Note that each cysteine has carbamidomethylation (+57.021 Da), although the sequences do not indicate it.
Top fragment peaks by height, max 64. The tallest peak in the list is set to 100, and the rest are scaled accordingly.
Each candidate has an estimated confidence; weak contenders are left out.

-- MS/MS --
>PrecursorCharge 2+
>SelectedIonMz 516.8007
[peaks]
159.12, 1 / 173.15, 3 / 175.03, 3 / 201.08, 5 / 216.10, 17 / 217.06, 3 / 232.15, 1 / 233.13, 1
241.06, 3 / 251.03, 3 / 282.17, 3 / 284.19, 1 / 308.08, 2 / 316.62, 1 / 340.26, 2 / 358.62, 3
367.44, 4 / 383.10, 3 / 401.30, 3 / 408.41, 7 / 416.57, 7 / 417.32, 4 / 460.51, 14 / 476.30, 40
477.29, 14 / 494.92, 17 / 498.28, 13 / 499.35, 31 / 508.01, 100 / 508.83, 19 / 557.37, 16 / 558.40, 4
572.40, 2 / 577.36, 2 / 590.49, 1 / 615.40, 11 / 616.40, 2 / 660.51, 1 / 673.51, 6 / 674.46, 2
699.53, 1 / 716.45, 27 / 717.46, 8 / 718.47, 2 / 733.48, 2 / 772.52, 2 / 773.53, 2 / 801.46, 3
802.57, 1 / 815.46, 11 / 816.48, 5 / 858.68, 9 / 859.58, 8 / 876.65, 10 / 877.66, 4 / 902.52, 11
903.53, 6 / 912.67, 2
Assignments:
a2 173.15
y1 175.03
b2 201.08
y2 232.15
b3-18 282.17
y6^2+ 367.44
b4 401.30
y8^2+ 460.51
y4 476.30
y4 iso1 477.29
precursor-18^2+ 508.01
b5 557.37
b5 iso1 558.40
y5-17 615.40
y5-17 iso1 616.40
y6-17 716.45
y6-17 iso1 717.46
a7 773.53
b7 801.46
b7 iso1 802.57
y7-17 815.46
y7-17 iso1 816.48
b8 858.68
y8-17 902.52
y8-17 iso1 903.53
Interpretation: LSVTRPFGR (confident, 99%)
PTMs: none | Formula: C46H77N15O12 | Theoretical neutral mass: 1031.5876 Da | Precursor error: -0.7 ppm | Cleavages seen: 7 of 8 | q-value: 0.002 | Protein: Centriolar coiled-coil protein of 110 kDa (CCP110, O43303) | Organism: Homo sapiens | Stretches of unproven order: P6-F7

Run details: Sample origin: Homo sapiens. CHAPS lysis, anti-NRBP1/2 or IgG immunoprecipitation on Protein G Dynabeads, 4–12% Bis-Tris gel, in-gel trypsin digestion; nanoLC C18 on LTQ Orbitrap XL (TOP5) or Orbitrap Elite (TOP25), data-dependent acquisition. Recorded for this sample: strain: MCF-7; material: cells; extract: immunoprecipitate, in-gel trypsin digest. Protease for the digest: trypsin. The fragment scans are low resolution (about ±0.5 m/z).